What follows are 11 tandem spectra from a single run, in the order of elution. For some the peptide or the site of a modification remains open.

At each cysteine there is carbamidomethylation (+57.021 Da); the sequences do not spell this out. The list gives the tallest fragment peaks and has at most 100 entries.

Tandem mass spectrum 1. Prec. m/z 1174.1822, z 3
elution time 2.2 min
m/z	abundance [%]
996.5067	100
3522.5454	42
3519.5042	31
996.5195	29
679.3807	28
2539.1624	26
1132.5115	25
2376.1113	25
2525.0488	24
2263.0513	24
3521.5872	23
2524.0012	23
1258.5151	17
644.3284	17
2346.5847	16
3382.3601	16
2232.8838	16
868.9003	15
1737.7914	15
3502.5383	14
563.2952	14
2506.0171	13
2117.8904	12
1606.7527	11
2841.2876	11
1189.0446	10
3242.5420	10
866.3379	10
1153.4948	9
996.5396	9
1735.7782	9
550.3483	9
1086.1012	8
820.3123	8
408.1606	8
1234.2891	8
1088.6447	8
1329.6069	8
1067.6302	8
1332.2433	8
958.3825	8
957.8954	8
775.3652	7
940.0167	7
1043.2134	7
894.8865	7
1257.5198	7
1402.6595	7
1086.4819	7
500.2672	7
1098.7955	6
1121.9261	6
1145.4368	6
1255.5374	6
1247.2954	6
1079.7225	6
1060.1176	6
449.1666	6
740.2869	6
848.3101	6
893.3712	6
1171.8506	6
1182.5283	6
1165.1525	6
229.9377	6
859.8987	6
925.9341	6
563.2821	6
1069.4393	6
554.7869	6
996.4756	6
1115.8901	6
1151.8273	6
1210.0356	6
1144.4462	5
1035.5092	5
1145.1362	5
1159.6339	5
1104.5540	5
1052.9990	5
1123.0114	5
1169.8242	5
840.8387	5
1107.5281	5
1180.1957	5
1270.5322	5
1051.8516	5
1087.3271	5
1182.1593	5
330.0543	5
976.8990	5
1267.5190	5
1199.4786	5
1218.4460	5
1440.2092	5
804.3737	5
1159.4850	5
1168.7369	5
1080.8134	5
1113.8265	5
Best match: ESFSNDWDYIDN[Deamidated]GQIEGFDYQPGYEYVLR, 65%; ESFSNDWDYIDNGQ[Deamidated]IEGFDYQPGYEYVLR, 15%; anything else, 20%
Identified fragments (best match): 996.5195 [y8], 679.3807 [y5], 1132.5115 [y19++], 2525.0488 [b21], 644.3284 [y10++], 1606.7527 [y13], 2841.2876 [y23], 1189.0446 [y20++], 866.3379 [b7], 1735.7782 [y14], 775.3652 [y12++], 1257.5198 [b10], 1402.6595 [y11], 848.3101 [b7-H2O], 859.8987 [y14-NH3++], 1107.5281 [y9-NH3]

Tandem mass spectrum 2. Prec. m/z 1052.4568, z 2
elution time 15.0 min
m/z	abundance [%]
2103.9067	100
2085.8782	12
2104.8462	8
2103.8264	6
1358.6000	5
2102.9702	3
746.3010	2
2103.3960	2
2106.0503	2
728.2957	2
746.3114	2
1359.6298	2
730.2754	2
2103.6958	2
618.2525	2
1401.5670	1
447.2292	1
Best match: NNTSNSQPQNNSN[Deamidated]QQQSGR, 20%; NNTSNSQPQ[Deamidated]NNSNQQQSGR, 15%; NNTSNSQPQNN[Deamidated]SNQQQSGR, 10%; NNTSNSQPQN[Deamidated]NSNQQQSGR, 10%; anything else, 45%
Identified fragments (best match): 2103.9067 [p], 1358.6000 [y12], 728.2957 [b7-H2O], 746.3114 [b7], 618.2525 [b6], 1401.5670 [b13], 447.2292 [y4]

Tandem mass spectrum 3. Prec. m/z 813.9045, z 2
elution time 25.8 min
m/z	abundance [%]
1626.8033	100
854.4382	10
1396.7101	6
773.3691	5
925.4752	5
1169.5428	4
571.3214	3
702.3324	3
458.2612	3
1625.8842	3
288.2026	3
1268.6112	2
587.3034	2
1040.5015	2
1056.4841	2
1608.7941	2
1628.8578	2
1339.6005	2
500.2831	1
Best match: TEKVEN[Deamidated]APADAPN[Deamidated]IR, 99%
Molecular formula: C68H111N19O27; Error: +2.9 ppm; Matched intensity: 96%; From protein: DUF4377 domain-containing protein (D1632_13640, A0A3M7LC77)
Identified fragments: 1626.8033 [p], 854.4382 [y8], 1396.7101 [y13], 773.3691 [b7], 925.4752 [y9], 1169.5428 [y11], 571.3214 [y5], 702.3324 [b6], 458.2612 [b4], 288.2026 [y2], 1268.6112 [y12], 587.3034 [b5], 1040.5015 [y10], 1056.4841 [b10], 1339.6005 [b13], 500.2831 [y4]

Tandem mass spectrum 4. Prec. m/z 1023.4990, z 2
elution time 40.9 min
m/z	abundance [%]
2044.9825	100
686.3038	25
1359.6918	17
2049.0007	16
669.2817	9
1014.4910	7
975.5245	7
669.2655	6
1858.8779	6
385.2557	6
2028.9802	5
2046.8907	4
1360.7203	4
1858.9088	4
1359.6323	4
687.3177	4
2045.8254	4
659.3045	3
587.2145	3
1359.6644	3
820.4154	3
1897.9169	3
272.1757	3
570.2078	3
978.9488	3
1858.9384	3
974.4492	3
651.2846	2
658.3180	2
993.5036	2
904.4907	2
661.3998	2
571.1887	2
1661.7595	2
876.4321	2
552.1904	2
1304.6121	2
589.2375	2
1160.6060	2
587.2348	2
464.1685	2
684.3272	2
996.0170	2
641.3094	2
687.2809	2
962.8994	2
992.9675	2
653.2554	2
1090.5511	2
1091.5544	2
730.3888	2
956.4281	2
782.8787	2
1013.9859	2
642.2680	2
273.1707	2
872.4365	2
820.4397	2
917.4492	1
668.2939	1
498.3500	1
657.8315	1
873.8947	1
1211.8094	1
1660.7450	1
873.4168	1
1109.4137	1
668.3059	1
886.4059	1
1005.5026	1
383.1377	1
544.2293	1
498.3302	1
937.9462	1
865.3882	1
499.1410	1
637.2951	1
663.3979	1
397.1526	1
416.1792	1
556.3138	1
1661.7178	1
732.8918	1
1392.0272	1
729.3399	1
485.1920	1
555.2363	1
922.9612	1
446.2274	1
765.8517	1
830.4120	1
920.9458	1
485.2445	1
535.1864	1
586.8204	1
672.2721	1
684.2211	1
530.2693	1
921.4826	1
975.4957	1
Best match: VSN[Deamidated]NNGVPTADAGADYIIPR isolated at M+1, 75%; VSNNN[Deamidated]GVPTADAGADYIIPR isolated at M+1, 5%; anything else, 20%
Identified fragments (best match): 2044.9825 [p], 686.3038 [b7], 1359.6918 [y13], 669.2817 [b7-NH3], 1014.4910 [p-NH3++], 975.5245 [y9], 1858.8779 [y18], 385.2557 [y3], 272.1757 [y2], 570.2078 [b6-NH3], 658.3180 [a7], 904.4907 [y8], 661.3998 [y5], 1661.7595 [b17 M+1], 587.2348 [b6], 1090.5511 [y10], 1091.5544 [y10 M+1], 1013.9859 [p-H2O++], 872.4365 [y17++], 668.2939 [b7-H2O], 1660.7450 [b17], 498.3302 [y4], 416.1792 [b4], 920.9458 [y18-H2O++]

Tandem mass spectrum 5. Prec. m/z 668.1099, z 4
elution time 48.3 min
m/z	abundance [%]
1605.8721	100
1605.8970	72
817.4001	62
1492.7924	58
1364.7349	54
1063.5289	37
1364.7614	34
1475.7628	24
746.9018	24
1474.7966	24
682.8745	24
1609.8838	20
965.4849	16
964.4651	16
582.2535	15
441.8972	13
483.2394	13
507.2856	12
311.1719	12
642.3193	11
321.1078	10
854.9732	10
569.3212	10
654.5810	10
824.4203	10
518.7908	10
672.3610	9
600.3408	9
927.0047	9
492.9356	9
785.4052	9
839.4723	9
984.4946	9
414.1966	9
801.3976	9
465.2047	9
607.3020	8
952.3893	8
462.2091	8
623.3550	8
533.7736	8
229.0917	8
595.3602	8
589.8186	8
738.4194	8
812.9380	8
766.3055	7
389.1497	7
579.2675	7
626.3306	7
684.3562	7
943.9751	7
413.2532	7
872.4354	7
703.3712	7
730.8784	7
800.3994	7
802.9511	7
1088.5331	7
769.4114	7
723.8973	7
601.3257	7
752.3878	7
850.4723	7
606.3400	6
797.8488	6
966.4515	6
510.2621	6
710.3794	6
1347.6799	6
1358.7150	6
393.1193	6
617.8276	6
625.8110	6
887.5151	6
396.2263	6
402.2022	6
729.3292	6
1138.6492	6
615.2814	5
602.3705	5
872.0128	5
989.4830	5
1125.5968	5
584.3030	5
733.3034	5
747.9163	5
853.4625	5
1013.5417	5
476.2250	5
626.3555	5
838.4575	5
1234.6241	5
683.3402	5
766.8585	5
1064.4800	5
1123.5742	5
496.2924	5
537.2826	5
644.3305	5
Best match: KAVNTSTDFVIQLDNAIKN[Deamidated]SYVVK isolated at M+1, 55%; KAVNTSTDFVIQ[Deamidated]LDNAIKN[Deamidated]SYVVK, 5%; anything else, 40%
Identified fragments (best match): 1605.8970 [y14], 817.4001 [b8], 1492.7924 [y13], 1364.7349 [y12], 1063.5289 [b10], 1475.7628 [y13-NH3], 746.9018 [y13++], 1474.7966 [y13-H2O], 682.8745 [y12++], 964.4651 [b9], 414.1966 [LDNA internal], 626.3306 [y11++], 684.3562 [b7-H2O], 413.2532 [b4], 601.3257 [b6], 710.3794 [y6], 617.8276 [y11-NH3++], 396.2263 [b4-NH3], 584.3030 [b6-NH3], 838.4575 [y7], 1234.6241 [y11-NH3], 496.2924 [b5-H2O], 644.3305 [b12-NH3++]

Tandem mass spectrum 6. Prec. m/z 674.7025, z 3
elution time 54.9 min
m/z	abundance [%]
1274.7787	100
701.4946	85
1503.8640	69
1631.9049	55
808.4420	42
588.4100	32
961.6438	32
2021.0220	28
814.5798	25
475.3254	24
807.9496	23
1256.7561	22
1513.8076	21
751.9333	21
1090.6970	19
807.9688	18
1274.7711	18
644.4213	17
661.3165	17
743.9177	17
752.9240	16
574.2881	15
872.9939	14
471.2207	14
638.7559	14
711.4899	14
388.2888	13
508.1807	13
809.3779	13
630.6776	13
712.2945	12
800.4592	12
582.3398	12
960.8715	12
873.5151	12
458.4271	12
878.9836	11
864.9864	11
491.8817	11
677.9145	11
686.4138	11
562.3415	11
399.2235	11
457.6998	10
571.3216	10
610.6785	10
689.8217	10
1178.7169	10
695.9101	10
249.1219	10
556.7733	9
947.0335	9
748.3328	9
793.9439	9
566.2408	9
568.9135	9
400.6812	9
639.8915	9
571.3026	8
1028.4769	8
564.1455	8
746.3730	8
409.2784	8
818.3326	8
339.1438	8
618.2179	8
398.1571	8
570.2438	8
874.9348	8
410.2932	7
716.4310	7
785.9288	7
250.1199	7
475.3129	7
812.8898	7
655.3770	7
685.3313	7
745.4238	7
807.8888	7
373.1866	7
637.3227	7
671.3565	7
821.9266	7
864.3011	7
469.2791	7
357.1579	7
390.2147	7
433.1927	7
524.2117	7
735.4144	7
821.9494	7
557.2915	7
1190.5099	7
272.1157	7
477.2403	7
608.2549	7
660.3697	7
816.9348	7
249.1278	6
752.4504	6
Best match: EFLQN[Deamidated]N[Deamidated]PSEFILLSIKK, 55%; EFLQNN[Deamidated]PSEFILLSIKK isolated at M+1, 15%; EFLQN[Deamidated]NPSEFILLSIKK isolated at M+1, 10%; EFLQ[Deamidated]NN[Deamidated]PSEFILLSIKK, 10%
Identified fragments (best match): 701.4946 [y6], 808.4420 [y14-NH3++], 588.4100 [y5], 961.6438 [y8], 814.5798 [y7], 475.3254 [y4], 807.9496 [y14-H2O++], 1256.7561 [y11-H2O], 1090.6970 [y9], 1274.7711 [y11], 743.9177 [y13-H2O++], 752.9240 [y13++], 574.2881 [PSEFI internal], 388.2888 [y3], 864.9864 [y15-NH3++], 249.1219 [a2], 947.0335 [y16++], 1190.5099 [b10-H2O], 816.9348 [y14++]

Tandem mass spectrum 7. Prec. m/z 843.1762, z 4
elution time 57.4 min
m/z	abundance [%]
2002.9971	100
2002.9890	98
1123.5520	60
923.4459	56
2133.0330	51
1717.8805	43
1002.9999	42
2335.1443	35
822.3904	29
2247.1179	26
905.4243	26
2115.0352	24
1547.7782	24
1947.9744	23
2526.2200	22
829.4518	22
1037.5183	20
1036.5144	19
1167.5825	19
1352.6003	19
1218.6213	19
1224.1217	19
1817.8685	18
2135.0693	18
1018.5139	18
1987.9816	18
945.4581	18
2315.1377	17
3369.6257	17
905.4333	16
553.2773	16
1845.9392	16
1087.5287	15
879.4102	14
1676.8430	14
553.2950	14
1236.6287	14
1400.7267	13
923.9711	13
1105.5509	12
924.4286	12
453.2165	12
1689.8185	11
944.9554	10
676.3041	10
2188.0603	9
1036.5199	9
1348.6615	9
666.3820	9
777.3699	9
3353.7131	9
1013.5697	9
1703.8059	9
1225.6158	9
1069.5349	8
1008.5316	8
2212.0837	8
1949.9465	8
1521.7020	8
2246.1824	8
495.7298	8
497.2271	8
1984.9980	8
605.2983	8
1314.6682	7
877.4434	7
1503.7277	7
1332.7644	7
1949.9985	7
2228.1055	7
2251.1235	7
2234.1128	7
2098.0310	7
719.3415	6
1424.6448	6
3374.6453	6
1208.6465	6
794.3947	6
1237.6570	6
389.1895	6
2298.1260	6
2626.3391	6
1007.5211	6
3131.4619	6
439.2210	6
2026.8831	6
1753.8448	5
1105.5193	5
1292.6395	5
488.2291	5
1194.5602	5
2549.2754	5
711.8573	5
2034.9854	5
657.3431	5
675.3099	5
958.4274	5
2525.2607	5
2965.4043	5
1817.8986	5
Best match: FREAGNFTISLEGTEGLFSN[Deamidated]GQAIYLYDKK, 70%; FREAGNFTISLEGTEGLFSNGQ[Deamidated]AIYLYDKK, 25%
From protein: T9SS C-terminal target domain-containing protein (D1632_04965, A0A3M7LFJ5)
Identified fragments (best match): 1123.5520 [b10], 923.4459 [b8], 1717.8805 [y15], 1002.9999 [y18++], 822.3904 [b7], 2247.1179 [y20], 905.4243 [b8-H2O], 1547.7782 [y13], 1947.9744 [y17], 829.4518 [y6], 1167.5825 [y21++], 1218.6213 [b11-H2O], 1224.1217 [y22++], 1018.5139 [b9-H2O], 1987.9816 [y18-NH3], 553.2773 [b10-H2O++], 553.2950 [y4], 1236.6287 [b11], 1400.7267 [y12], 923.9711 [y16++], 1105.5509 [b10-H2O], 453.2165 [b8-H2O++], 1036.5199 [b9], 1348.6615 [b12-NH3], 666.3820 [y5], 1013.5697 [y8], 1008.5316 [a9], 1208.6465 [a11], 794.3947 [a7], 711.8573 [b13++], 657.3431 [y11++]

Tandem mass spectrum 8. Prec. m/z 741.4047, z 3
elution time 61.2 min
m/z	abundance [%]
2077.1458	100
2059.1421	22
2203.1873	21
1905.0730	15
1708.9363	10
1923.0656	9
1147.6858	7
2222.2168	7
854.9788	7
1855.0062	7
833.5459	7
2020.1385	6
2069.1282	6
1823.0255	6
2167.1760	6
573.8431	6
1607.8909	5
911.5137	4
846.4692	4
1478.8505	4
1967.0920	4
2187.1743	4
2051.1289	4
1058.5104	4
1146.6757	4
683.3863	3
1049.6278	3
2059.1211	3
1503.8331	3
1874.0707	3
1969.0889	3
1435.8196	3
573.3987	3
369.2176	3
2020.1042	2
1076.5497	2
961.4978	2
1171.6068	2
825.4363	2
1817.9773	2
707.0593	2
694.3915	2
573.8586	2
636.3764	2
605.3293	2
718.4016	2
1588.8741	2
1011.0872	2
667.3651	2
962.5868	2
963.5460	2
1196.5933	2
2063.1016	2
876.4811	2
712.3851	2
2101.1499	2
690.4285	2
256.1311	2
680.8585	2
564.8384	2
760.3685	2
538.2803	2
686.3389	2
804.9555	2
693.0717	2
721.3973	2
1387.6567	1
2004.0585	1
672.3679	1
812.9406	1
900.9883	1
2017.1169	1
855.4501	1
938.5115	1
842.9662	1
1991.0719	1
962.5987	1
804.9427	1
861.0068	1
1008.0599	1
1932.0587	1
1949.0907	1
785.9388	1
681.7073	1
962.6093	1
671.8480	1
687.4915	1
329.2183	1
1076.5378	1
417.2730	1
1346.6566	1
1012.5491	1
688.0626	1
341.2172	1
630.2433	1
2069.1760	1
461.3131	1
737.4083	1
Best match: SIKEFLQN[Deamidated]N[Deamidated]PSEFILLSIK, 80%; SIKEFLQN[Deamidated]NPSEFILLSIK isolated at M+1, 10%
Identified fragments (best match): 833.5459 [y7], 573.8431 [y10++], 846.4692 [b7], 1058.5104 [b9-H2O], 1146.6757 [y10], 1049.6278 [y9], 573.3987 [y5], 961.4978 [b8], 605.3293 [b5], 718.4016 [b6], 962.5868 [y8], 564.8384 [y10-H2O++], 2004.0585 [y17-H2O], 329.2183 [b3], 1076.5378 [b9], 417.2730 [y7++]

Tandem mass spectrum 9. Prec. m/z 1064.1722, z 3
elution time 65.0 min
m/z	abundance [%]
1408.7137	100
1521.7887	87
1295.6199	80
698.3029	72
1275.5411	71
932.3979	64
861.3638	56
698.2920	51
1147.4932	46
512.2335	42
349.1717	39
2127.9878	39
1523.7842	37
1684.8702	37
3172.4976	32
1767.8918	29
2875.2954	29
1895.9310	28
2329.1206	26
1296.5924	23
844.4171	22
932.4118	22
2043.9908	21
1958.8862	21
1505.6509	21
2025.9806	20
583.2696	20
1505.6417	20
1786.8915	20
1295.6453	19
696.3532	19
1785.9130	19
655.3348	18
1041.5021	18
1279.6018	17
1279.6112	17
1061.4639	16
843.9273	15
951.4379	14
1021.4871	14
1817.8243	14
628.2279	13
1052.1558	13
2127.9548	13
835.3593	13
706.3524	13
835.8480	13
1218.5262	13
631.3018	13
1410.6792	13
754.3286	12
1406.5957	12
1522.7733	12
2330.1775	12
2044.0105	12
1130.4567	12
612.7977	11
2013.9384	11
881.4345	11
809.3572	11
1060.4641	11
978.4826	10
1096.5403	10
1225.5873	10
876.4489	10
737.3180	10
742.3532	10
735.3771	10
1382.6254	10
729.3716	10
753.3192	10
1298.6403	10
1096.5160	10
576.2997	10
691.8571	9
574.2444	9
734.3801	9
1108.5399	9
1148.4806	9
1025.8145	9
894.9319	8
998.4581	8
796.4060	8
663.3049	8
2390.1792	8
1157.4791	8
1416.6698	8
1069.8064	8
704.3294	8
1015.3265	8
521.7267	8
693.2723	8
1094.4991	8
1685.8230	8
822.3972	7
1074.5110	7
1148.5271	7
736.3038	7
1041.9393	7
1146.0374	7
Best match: LTTPYGTFNTQAIIYTQ[Deamidated]GASQAYDAYDSK isolated at M+1, 90%
Molecular formula: C143H209N33O50; Matched intensity: 49%; From protein: T9SS C-terminal target domain-containing protein (D1632_04965, A0A3M7LFJ5)
Identified fragments: 1408.7137 [b13], 1521.7887 [b14], 1295.6199 [b12], 698.3029 [y6], 1275.5411 [y12], 932.3979 [y8], 861.3638 [y7], 1147.4932 [y10], 512.2335 [y4], 349.1717 [y3], 1684.8702 [b15], 1767.8918 [b16-H2O], 2329.1206 [b22], 2025.9806 [b19-NH3], 583.2696 [y5], 1505.6417 [y14], 1785.9130 [b16], 1061.4639 [y9 M+1], 1218.5262 [y11], 1130.4567 [y10-NH3], 881.4345 [b8], 1060.4641 [y9], 1096.5403 [b10], 735.3771 [b7 M+1], 753.3192 [y14++], 576.2997 [b5], 574.2444 [y10++], 734.3801 [b7], 521.7267 [y9-H2O++], 1146.0374 [y21-H2O++]

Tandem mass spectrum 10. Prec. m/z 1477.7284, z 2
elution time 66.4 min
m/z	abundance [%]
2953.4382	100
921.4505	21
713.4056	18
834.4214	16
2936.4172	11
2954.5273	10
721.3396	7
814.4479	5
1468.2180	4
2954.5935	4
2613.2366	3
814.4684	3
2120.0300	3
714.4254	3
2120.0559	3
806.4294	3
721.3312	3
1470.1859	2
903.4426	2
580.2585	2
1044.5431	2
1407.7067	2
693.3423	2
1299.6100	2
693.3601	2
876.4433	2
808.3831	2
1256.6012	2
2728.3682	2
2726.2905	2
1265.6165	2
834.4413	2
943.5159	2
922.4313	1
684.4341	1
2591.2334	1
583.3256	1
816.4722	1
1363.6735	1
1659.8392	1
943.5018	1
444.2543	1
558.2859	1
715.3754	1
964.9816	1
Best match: DILTDYLSPEFIQDMQTQ[Deamidated]TPEQIVK isolated at M+1, 85%; anything else, 15%
Molecular formula: C131H205N29O46S; Matched intensity: 72%; From protein: MACPF domain-containing protein (D1632_02700, A0A3M7LDU7)
Identified fragments: 2953.4382 [p], 921.4505 [b8], 713.4056 [y6], 834.4214 [b7], 721.3396 [b6], 1468.2180 [p-H2O++], 814.4684 [y7], 2120.0300 [y18], 806.4294 [a7], 903.4426 [b8-H2O], 1044.5431 [y9], 1407.7067 [b12], 693.3423 [a6], 943.5159 [y8], 1659.8392 [y14], 558.2859 [b5]

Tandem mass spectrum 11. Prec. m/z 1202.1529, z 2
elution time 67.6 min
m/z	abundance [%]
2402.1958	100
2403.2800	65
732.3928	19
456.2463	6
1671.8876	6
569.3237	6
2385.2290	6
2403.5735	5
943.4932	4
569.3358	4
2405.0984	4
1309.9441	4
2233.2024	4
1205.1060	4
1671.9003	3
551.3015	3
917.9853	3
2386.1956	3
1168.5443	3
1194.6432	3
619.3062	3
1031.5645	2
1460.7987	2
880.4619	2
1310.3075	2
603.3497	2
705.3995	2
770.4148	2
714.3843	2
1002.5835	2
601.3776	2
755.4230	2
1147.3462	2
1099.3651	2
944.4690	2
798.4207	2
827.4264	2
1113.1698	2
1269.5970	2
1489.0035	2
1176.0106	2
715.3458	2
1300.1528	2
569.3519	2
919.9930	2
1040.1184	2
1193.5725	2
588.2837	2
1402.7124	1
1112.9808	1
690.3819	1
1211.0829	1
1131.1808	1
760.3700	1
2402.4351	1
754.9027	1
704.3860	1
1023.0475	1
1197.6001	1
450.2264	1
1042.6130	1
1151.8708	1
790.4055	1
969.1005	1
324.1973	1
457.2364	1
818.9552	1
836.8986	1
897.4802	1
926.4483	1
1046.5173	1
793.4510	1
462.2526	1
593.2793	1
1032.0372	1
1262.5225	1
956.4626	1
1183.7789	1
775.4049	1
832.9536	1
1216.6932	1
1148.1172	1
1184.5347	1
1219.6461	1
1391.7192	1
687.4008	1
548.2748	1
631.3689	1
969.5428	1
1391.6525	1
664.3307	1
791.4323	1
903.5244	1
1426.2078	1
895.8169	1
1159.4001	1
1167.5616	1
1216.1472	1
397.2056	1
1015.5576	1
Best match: no peptide assigned

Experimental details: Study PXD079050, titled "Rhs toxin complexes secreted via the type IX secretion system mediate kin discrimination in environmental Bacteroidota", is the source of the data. The biological material was derived from Chryseobacterium nematophagum. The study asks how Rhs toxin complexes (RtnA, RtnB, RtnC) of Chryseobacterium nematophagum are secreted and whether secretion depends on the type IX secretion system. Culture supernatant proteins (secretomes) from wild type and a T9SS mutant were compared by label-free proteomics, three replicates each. Peptides were produced with trypsin as the protease. Instrument used: timsTOF HT.